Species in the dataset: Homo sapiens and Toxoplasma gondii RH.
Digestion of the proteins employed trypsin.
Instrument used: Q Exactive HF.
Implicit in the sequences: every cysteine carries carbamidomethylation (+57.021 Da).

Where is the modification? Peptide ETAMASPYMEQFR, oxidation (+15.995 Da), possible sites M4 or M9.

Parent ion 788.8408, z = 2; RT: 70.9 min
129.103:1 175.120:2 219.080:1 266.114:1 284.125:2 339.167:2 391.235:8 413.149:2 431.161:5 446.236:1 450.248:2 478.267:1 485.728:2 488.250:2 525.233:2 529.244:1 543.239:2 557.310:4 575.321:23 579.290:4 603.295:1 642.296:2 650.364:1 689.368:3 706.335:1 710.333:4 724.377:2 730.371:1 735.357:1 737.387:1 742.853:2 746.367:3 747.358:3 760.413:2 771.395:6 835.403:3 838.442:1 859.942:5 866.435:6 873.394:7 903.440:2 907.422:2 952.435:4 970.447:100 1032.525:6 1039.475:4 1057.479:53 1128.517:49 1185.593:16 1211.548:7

So it is M4: ETAM(+15.99)ASPYMEQFR. y7 at 970.447, y8 at 1057.479 and y9 at 1128.517 will fit M4 but will not fit M9.

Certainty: 0.99
Assigned peaks: 175.120 (y1) | 450.248 (y3) | 579.290 (y4) | 710.333 (y5) | 873.394 (y6) | 970.447 (y7) | 485.728 (y7++) | 1057.479 (y8) | 529.244 (y8++) | 1128.517 (y9) | 952.435 (y7-H2O) | 1039.475 (y8-H2O) | 1211.548 (y10-CH4SO) | 284.125 (b3-H2O) | 431.161 (b4-H2O) | 543.239 (b6-CH4SO) | 219.080 (internal AM(+15.99))